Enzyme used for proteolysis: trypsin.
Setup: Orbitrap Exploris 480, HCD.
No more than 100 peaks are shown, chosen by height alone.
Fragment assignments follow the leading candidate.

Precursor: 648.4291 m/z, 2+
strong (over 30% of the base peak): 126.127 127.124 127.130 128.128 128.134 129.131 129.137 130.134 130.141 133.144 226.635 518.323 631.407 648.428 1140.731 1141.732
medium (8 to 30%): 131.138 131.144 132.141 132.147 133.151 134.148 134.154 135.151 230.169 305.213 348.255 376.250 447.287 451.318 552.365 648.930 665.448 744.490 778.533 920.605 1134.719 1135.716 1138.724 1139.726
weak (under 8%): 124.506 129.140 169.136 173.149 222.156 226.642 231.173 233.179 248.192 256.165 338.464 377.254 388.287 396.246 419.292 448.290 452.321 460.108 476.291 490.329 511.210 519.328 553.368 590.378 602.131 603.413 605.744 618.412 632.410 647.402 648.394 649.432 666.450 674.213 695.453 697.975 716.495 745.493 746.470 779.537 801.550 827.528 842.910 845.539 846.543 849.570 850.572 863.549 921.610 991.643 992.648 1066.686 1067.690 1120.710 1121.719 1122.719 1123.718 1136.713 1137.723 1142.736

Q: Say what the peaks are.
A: y1 at 451.32; y2 at 552.37; y3 at 665.45; y4 at 778.53; y5 at 849.57; y6 at 920.61; b1 at 376.25; b2 at 447.29; b3 at 518.32; b4 at 631.41; b5 at 744.49; b6 at 845.54; b6-H2O at 827.53; a1 at 348.26; a2 at 419.29; a3 at 490.33; a4 at 603.41; a5 at 716.50; prec^2+ at 648.43; AAL internal at 256.17; tag ion at 305.21; tag reporter at 126.13; tag reporter at 127.12; tag reporter at 127.13; tag reporter at 128.13; tag reporter at 128.13; tag reporter at 129.13; tag reporter at 129.14; tag reporter at 129.14; tag reporter at 130.13; tag reporter at 130.14; tag reporter at 131.14; tag reporter at 131.14; tag reporter at 132.14; tag reporter at 132.15; tag reporter at 133.14; tag reporter at 133.15; tag reporter at 134.15; tag reporter at 134.15; tag reporter at 135.15; b1 isotope at 377.25; b2 isotope at 448.29; y1 isotope at 452.32; b3 isotope at 519.33; y2 isotope at 553.37; b4 isotope at 632.41; prec^2+ isotope at 648.93; prec^2+ 2nd isotope at 649.43; y3 isotope at 666.45; b5 isotope at 745.49; y4 isotope at 779.54; b6 isotope at 846.54; y5 isotope at 850.57; y6 isotope at 921.61

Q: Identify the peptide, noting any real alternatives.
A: {"(tmtpro)-AAALLTK(tmtpro)": "99%"}

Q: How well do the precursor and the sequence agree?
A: Against the calculated m/z of 648.4308, the error is -2.6 ppm.